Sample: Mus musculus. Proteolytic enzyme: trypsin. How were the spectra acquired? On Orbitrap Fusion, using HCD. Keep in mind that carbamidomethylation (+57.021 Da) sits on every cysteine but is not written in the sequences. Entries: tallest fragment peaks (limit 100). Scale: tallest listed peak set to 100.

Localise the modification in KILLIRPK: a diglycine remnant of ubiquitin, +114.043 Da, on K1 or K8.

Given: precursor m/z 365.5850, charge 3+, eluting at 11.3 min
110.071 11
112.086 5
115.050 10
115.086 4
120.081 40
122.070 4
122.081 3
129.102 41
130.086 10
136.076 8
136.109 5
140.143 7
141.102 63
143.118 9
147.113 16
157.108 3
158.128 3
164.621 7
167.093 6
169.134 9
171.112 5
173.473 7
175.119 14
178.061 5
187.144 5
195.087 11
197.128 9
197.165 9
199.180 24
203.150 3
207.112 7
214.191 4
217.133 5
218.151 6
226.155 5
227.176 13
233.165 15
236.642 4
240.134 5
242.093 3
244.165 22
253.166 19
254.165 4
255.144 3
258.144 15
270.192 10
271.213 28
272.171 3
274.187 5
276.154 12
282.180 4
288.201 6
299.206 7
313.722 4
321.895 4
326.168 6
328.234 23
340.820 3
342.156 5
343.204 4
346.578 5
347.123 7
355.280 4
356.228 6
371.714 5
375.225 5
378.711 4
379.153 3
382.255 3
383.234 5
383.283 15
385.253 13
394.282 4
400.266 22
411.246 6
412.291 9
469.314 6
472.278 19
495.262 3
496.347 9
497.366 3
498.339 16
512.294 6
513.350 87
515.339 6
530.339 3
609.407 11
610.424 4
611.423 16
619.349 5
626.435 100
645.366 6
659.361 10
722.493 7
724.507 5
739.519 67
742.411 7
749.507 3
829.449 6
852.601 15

The fragment evidence, y4 at 513.350, y5 at 626.435 and y6 at 739.519, agrees with K1 but not with K8. The modification is located at K1, i.e. K[+114.0429]ILLIRPK.

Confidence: very high
Interpreted peaks:
y1	147.113
y2	244.165
y3	400.266
y4	513.350
y5	626.435
y5²⁺	313.722
y6	739.519
y7	852.601
b2	356.228
b3	469.314
y1-H2O	129.102
y1-NH3	130.086
y3-H2O	382.255
y5-NH3	609.407
y6-NH3	722.493
b3-H2O²⁺	226.155
a2	328.234
imm R-NH3	112.086